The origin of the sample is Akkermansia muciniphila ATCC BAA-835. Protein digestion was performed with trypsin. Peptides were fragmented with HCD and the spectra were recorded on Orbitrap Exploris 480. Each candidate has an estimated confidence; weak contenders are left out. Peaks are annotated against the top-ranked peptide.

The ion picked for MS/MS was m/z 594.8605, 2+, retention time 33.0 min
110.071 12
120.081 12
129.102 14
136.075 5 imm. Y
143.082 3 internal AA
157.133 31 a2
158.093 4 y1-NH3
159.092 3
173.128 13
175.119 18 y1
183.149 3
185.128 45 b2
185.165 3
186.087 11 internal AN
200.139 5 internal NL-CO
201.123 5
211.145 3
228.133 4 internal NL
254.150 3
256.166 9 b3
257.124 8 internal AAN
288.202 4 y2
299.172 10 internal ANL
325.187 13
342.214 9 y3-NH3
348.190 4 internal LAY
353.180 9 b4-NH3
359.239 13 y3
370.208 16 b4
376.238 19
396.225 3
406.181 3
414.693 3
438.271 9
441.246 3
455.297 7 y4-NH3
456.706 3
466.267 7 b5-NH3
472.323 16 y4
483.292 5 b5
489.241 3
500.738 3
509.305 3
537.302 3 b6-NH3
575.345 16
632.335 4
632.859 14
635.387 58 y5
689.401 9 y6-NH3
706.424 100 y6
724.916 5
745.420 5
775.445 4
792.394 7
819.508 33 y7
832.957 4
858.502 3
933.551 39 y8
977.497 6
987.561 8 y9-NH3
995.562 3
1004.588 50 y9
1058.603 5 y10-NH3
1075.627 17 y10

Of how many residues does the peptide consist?
11 residues.

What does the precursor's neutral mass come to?
It comes to 1187.706 Da, via (m/z − 1.00728) × 2.

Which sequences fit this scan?
LAANLAYIAIR
Probability: 99%
Alternatives: none found

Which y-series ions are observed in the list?
y1, y2, y3, y4, y5, y6, y7, y8, y9 and y10.

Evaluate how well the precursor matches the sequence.
The mass error is +3.2 ppm, as the calculated m/z is 594.8586.

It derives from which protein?
DUF58 domain-containing protein (Amuc_2120, B2UPQ1), residues 108 to 118.

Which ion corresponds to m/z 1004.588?
The signal at m/z 1004.588 is annotated y9: the last 9 residues (ANLAYIAIR), charge 1+.